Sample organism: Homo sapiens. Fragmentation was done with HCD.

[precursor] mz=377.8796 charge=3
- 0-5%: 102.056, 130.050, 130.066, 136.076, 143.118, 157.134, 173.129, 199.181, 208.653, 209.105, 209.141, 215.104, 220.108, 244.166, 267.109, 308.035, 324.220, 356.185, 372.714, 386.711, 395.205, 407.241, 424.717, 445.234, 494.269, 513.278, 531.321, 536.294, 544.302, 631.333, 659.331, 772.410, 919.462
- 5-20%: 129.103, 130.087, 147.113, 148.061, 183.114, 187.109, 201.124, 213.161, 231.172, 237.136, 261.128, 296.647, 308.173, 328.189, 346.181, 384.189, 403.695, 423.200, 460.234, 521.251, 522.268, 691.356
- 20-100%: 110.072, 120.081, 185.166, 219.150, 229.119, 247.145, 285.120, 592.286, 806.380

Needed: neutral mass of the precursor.
1130.617 Da = 3 × (m/z − 1.00728).

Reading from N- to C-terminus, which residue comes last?
The residue is glutamate (E).

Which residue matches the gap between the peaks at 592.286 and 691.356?
For a gap of 99.070, the match is valine (V), with residue mass 99.068.

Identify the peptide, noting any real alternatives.
LVLDVAHVHE
Est. probability: 99%

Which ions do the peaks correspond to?
- imm. E, 102.056
- imm. H, 110.072
- y1-H2O, 130.050
- y1, 148.061
- a2, 185.166
- internal DV-CO, 187.109
- internal LD-CO, 201.124
- internal AH, 209.105
- internal HV-CO, 209.141
- b2, 213.161
- internal DV, 215.104
- internal LD, 229.119
- internal HV, 237.136
- y4^2, 261.128
- y2-H2O, 267.109
- y2, 285.120
- y5^2, 296.647
- internal VAH, 308.173
- internal VLD, 328.189
- y6^2, 346.181
- y3, 384.189
- y7^2, 403.695
- internal VAHV, 407.241
- internal DVAH, 423.200
- internal AHVH, 445.234
- y8^2, 460.234
- y4, 521.251
- y5, 592.286
- y6, 691.356
- y7, 806.380
- y8, 919.462